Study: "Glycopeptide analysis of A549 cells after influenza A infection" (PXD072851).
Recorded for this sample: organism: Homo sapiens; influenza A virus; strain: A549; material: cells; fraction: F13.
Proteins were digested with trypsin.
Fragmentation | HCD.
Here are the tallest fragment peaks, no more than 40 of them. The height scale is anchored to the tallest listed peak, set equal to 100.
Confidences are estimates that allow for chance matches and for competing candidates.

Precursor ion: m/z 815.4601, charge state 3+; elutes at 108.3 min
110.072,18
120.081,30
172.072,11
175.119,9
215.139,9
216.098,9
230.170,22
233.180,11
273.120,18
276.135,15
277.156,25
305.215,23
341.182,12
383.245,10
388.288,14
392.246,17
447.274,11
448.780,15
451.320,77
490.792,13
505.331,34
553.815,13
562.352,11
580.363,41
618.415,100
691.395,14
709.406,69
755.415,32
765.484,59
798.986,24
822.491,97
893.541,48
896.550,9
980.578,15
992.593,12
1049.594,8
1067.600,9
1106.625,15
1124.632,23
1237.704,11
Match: [+304.2071]-SILFQSSGLTNGIIEEK[+304.2071] [0.90]
Modifications: a TMTpro tag on the N-terminus and a TMTpro tag on K17; Elemental formula: C97[13C]14H184N22[15N]4O34; Precursor mass error: -9.6 ppm; Share of listed intensity explained: 75%; Precursor neutral mass: 2443.358 Da; Termini: one end was not made by the enzyme; Order not shown by the fragments: T10-N11, G12-I13
Peak annotations: {"y1+": 451.320, "y2+": 580.363, "y3+": 709.406, "y4+": 822.491, "y6+": 992.593, "b1+": 392.246, "b2+": 505.331, "b3+": 618.415, "b4+": 765.484, "b5+": 893.541, "b6+": 980.578, "b7+": 1067.600, "b8+": 1124.632, "b9+": 1237.704, "y2-H2O+": 562.352, "y3-H2O+": 691.395, "b7-H2O+": 1049.594, "NG internal": 172.072, "LT internal": 215.139, "QS internal": 216.098, "TNG internal": 273.120, "FQ internal": 276.135, "Imm-F": 120.081, "whole tag": 305.215}